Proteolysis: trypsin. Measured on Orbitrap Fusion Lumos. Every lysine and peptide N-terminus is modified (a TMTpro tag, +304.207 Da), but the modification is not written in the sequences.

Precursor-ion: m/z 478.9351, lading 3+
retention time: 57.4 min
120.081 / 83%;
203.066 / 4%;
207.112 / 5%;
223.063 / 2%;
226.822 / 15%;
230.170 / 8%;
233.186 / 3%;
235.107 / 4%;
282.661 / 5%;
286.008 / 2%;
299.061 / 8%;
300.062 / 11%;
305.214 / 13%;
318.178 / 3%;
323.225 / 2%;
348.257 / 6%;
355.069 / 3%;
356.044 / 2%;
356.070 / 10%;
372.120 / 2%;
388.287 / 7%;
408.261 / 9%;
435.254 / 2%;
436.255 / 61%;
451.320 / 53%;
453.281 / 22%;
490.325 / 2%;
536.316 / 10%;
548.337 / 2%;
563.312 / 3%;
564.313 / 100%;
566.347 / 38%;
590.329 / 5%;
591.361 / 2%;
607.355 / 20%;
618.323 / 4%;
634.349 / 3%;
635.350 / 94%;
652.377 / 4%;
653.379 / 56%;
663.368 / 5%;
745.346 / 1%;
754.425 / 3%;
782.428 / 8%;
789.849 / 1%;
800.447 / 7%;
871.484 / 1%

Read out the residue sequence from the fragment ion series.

The 3+ precursor at m/z 478.9351 corresponds to a neutral mass of 1433.783 Da.

y series, read from the C-terminus, beginning at water plus a proton (19.018):
y1 451.320: +432.302 = K(+304.21)
y2 566.347: +115.027 = D
y3 653.379: +87.032 = S
y4 800.447: +147.068 = F
y5 871.484: +71.037 = A
Final y -> MH+: 563.31 = possibly C + R, or M + Q, after taking off the terminal +304.21

From a start of one proton (1.007), the b ions read from the N-terminal end:
b1 436.255: +435.248 = M with the terminal +304.21
b2 564.313: +128.058 = Q
b3 635.350: +71.037 = A

So the match is MQAFSDK, and its mass works out to 1433.783 Da.

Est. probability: 0.99
Explained peaks: y1 (451.320); y2 (566.347); y3 (653.379); y4 (800.447); y5 (871.484); b1 (436.255); b2 (564.313); b3 (635.350); y2-H2O (548.337); b3-NH3 (618.323); a1 (408.261); a2 (536.316); a3 (607.355); int(SD) (203.066); int(FS-CO) (207.112); int(FS) (235.107); immonium F (120.081); whole tag (305.214)